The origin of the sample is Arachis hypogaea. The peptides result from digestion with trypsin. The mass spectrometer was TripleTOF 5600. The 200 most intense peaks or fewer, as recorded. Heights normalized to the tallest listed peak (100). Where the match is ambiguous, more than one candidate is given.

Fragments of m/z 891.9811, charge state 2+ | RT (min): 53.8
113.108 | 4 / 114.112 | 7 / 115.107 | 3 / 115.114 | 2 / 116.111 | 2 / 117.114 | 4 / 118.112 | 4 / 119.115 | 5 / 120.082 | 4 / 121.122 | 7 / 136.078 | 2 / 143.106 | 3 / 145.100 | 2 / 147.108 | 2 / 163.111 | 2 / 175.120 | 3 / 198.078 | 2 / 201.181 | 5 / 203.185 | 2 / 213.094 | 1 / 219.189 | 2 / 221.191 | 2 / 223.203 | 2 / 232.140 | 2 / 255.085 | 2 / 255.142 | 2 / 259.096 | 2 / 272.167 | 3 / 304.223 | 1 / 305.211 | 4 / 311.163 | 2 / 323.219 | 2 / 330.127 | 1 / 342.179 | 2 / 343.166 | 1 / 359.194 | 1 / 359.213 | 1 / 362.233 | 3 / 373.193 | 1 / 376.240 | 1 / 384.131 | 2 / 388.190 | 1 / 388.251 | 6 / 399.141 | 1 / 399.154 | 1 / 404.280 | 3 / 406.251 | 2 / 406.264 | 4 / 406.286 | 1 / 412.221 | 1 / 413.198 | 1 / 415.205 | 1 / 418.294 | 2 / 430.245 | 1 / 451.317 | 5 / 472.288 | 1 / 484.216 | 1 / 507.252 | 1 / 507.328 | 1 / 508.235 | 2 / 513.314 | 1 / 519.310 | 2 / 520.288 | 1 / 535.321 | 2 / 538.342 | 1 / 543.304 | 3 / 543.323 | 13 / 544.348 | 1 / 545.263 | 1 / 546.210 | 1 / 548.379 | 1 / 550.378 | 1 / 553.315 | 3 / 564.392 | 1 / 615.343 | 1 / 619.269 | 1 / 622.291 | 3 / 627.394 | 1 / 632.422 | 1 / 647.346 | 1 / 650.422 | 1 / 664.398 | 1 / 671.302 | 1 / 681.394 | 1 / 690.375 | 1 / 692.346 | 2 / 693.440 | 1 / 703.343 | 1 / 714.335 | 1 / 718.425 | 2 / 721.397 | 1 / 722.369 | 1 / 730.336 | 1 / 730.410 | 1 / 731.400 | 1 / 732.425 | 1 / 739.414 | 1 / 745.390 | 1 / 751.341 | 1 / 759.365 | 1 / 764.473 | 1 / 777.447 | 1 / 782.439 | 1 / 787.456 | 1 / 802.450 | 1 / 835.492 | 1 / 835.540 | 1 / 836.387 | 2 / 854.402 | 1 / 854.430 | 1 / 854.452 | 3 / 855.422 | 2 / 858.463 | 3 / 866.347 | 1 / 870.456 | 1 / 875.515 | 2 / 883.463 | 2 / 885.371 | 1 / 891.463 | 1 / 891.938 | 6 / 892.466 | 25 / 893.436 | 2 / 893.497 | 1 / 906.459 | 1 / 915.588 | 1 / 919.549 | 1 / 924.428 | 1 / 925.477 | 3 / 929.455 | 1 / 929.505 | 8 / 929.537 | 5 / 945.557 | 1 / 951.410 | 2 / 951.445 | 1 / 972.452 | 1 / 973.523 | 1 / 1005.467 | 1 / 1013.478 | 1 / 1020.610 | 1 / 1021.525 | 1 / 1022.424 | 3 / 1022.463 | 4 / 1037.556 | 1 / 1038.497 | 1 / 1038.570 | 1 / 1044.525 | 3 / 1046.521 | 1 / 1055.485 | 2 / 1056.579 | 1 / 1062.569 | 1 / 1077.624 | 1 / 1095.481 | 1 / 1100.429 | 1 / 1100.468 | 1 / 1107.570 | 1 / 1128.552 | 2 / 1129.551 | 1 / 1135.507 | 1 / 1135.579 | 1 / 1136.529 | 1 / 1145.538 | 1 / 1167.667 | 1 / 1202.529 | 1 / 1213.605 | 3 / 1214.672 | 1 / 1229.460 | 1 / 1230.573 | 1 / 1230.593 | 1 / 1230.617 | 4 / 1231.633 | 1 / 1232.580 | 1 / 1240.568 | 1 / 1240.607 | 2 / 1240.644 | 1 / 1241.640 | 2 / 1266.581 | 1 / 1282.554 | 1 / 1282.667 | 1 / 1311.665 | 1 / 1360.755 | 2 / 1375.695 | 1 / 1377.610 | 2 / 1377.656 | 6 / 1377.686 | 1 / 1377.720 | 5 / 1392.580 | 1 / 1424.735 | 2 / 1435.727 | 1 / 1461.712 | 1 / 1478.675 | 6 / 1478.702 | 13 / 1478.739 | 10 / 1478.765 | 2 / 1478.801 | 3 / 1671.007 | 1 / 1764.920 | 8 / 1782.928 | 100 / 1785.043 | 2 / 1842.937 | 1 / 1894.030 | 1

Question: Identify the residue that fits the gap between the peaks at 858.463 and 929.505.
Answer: The interval measures 71.042 and matches alanine (A), residue mass 71.037.

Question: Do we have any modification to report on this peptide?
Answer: Yes, the following: an iTRAQ 8-plex tag on the N-terminus.

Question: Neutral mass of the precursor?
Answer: 1781.948 Da, where the mass equals 2 times (m/z − 1.00728).

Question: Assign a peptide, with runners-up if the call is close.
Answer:
* [iTRAQ8plex]-TFWDALSDAISPR | almost certain

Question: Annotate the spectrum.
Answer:
ion	m/z
parent	1782.93
y5	543.32
y9	929.51
reporter ion	114.11
reporter ion	121.12
reporter ion	119.12
reporter ion	113.11
reporter ion	117.11
b1	406.26
intact tag	305.21
y11	1230.62
reporter ion	118.11
b5	925.48
y1	175.12
y10	1044.53
reporter ion	115.11
y2	272.17
y8	858.46
y11-NH3	1213.61
y3-NH3	342.18
y2-NH3	255.14
parent-NH3++	883.46
reporter ion	116.11
b8	1240.61
reporter ion	115.11
b10	1424.74
b2-H2O	535.32
b4	854.43
b6	1038.57
y12	1377.69
y7	745.39
b3-H2O	721.40
b7-H2O	1107.57
y4	472.29
b9	1311.67
y7++	373.19
b3	739.41

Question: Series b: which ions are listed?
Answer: b1, b3, b4, b5, b6, b8, b9 and b10.

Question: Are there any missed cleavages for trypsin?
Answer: Count: 0.